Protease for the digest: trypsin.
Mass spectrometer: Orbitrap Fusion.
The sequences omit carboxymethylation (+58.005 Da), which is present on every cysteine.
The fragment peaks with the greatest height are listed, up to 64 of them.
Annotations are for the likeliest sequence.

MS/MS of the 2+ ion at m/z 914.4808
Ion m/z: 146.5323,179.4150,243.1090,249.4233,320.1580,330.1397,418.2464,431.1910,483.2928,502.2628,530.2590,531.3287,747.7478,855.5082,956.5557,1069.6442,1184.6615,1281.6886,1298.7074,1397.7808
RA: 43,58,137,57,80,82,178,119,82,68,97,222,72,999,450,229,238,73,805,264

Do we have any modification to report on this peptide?
No reportable modification.

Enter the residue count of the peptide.
Residue count: 17.

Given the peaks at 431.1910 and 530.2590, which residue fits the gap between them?
Gap 99.0680: valine (V), residue mass 99.0684.

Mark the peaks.
y4 418.2464 | y5 +I 531.3287 | y8 +PQV 855.5082 | y9 +T 956.5557 | y10 +L 1069.6442 | y11 +D 1184.6615 | y12 +N 1298.7074 | y13 +V 1397.7808 | b4 431.1910 | b5 +V 530.2590 | y12-17 1281.6886 | a5 502.2628 | int NQ 243.1090 | int SNQ 330.1397

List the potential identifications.
  TSNQVNDLTPQVITAAR - 99%

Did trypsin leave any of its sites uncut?
No missed sites.

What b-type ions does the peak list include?
b4 and b5.